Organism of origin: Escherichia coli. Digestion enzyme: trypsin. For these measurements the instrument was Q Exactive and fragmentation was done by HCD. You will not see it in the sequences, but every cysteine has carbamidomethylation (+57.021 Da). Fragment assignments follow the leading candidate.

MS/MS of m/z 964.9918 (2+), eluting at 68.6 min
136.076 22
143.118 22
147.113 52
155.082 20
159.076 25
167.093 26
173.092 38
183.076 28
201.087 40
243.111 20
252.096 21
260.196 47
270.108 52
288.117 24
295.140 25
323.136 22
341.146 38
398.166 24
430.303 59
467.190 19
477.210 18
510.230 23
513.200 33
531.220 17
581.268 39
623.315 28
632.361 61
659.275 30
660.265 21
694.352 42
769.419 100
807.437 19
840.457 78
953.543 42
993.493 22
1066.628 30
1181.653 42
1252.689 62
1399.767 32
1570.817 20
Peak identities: 769.42 -> y7, 840.46 -> y8, 1252.69 -> y12, 632.36 -> y6, 430.30 -> y4, 147.11 -> y1, 270.11 -> b3-H2O, 260.20 -> y2, 1181.65 -> y11, 953.54 -> y9, 201.09 -> b2, 341.15 -> b4-H2O, 173.09 -> a2, 513.20 -> b6-NH3, 1399.77 -> y13, 659.28 -> b7-H2O, 1066.63 -> y10, 183.08 -> b2-H2O, 159.08 -> AS internal, 288.12 -> b3, 398.17 -> b5-H2O, 660.27 -> b7-NH3, 1570.82 -> y15, 243.11 -> AGN internal
Ranked matches:
  EASAGNFADLLAHSDGLIK: 0.99
Modifications: none | Molecular formula: C84H133N23O29 | Mass error: +2.6 ppm | Protein: Glutaredoxin 2 (grxB, P0AC61) | Neutral mass: 1927.969 Da